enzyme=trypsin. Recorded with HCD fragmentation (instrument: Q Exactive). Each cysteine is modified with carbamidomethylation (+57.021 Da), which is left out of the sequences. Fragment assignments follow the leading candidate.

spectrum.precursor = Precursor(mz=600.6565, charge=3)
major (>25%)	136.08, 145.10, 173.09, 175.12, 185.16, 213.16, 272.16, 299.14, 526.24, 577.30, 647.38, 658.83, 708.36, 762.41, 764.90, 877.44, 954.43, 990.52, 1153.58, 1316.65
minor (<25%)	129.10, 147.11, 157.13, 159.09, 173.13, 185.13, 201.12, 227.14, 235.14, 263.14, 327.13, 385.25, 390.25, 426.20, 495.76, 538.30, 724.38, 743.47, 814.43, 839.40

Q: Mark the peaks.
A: 175.12: y1 +R; 390.25: y3 +SK; 762.41: y7; 877.44: y8 +D; 990.52: y9 +L; 495.76: y9(2+); 577.30: y10(2+) +Y; 1316.65: y11 +Y; 658.83: y11(2+); 708.36: y12(2+) +V; 764.90: y13(2+) +I; 814.43: y14(2+) +V; 173.09: b2 +TA; 272.16: b3 +V; 385.25: b4 +I; 1153.58: b10; 145.10: a2; 185.16: int(VI-28); 213.16: int(VI); 235.14: int(VY-28); 263.14: int(VY); 299.14: int(YY-28); 327.13: int(YY); 426.20: int(VYY); 136.08: imm(Y)

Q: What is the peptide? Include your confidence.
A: TAVIVYYLDDSAVSKR
Probability correct: 0.99
Next best: none

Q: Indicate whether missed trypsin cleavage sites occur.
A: Missed after K15; count 1.

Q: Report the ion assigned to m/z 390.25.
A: The peak at m/z 390.25 is y3: the last 3 residues (SKR), charge 1+.

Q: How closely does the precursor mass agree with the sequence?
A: The theoretical m/z is 600.6561, which gives an error of +0.6 ppm.

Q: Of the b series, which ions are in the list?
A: b2, b3, b4 and b10.